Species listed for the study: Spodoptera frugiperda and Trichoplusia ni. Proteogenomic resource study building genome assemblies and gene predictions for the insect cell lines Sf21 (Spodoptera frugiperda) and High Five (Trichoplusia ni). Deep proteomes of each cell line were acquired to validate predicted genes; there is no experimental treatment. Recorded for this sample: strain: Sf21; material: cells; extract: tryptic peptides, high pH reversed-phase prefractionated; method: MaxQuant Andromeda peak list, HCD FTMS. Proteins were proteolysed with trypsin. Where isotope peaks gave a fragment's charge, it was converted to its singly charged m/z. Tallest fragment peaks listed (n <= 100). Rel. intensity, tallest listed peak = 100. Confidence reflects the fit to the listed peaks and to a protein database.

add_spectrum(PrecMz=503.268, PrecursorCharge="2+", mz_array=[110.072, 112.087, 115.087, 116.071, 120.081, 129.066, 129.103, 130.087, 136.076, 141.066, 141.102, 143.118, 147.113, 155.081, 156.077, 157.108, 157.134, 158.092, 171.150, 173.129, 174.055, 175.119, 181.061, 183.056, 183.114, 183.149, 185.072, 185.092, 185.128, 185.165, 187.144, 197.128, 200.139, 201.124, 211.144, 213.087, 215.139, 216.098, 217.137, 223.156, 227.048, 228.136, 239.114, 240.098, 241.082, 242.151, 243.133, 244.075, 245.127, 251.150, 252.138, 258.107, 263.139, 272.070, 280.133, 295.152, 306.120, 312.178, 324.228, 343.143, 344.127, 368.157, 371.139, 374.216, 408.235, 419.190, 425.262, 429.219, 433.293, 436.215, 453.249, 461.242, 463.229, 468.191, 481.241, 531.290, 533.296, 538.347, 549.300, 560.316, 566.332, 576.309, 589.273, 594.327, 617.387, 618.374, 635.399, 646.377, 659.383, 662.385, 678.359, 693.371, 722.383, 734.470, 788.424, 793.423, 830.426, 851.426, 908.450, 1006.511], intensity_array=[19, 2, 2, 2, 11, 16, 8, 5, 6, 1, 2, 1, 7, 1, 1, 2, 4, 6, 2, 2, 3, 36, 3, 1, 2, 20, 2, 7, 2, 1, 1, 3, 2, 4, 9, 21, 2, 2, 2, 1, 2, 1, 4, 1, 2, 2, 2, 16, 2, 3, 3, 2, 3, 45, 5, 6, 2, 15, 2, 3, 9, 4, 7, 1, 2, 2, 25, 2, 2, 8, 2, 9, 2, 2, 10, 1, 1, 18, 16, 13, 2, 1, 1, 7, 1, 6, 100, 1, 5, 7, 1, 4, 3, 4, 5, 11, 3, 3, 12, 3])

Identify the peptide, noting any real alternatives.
{"(pyro)-QC(cam)VPLLHR": "99%"}

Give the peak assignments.
110.072,Imm-H
112.087,Imm-R-NH3
157.108,y1-H2O
158.092,y1-NH3
175.119,y1
183.149,int. PL-CO
197.128,int. VP
211.144,int. PL
223.156,int. LH-CO
244.075,a2
251.150,int. LH
272.070,b2
295.152,y2-NH3
312.178,y2
324.228,int. PLL
343.143,a3
371.139,b3
408.235,y3-NH3
425.262,y3
468.191,b4
538.347,y4
618.374,y5-NH3
635.399,y5
734.470,y6

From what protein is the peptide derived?
Midasin (LOC118265815, A0A9R0DP61, Spodoptera frugiperda), residues 3574 to 3581; number of other genes with the same peptide: 2.

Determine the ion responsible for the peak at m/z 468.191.
Ion: b4. m/z: 468.191. Corresponds to the first 4 residues (QCVP), charge 1+.

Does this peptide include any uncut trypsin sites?
It has none.